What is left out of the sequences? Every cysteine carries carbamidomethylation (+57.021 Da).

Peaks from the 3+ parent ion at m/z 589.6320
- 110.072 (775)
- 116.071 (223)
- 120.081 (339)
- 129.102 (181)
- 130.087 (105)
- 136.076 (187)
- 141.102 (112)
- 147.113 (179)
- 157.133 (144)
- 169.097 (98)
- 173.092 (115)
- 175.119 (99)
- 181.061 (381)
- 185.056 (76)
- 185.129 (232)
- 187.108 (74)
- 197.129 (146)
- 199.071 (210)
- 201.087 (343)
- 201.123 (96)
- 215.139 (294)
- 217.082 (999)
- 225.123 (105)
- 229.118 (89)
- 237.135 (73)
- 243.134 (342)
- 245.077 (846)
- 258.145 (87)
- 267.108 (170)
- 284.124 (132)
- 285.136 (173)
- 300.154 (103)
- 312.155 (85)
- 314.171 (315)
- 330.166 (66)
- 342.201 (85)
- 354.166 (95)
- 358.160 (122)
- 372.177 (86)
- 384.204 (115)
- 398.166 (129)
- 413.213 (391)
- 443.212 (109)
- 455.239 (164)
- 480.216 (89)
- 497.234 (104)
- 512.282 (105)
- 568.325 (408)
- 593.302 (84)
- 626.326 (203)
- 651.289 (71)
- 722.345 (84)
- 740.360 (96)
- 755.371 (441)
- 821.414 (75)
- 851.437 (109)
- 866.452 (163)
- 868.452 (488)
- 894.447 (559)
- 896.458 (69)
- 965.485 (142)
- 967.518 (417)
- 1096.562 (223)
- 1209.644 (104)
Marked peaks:
217.08  a2
245.08  b2
110.07  imm H
868.45  y7
755.37  y6
967.52  y8
413.21  y3
201.09  int. AE
243.13  int. EL
314.17  int. ELA
215.14  int. EL-CO
185.13  int. LA
1096.56  y9
626.33  y5
129.10  y1-H2O
147.11  y1
267.11  int. HE
157.13  int. LA-CO
358.16  b3
173.09  int. AE-CO
443.21  int. ELAE
130.09  y1-NH3
512.28  y4
225.12  int. EL-H2O
1209.64  y10
201.12  int. EV-CO
354.17  int. ELE-H2O
229.12  int. EV
480.22  int. ENVH
258.15  y2-H2O
372.18  int. ELE
342.20  int. LEV
237.14  int. VH
330.17  a3
Plausible peptides: {"DELAELEVLENVHEK": 0.99}
Modified residues: none; Bond coverage: 11 of 14; Neutral mass: 1765.874 Da

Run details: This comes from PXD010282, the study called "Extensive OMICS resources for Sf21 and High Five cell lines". The study covers Spodoptera frugiperda and Trichoplusia ni. Sample details: strain: Sf21; material: cells; extract: tryptic peptides, high pH reversed-phase prefractionated; method: MaxQuant Andromeda peak list, HCD FTMS. Peptides were produced with trypsin as the protease. Where isotope peaks gave a fragment's charge, it was converted to its singly charged m/z.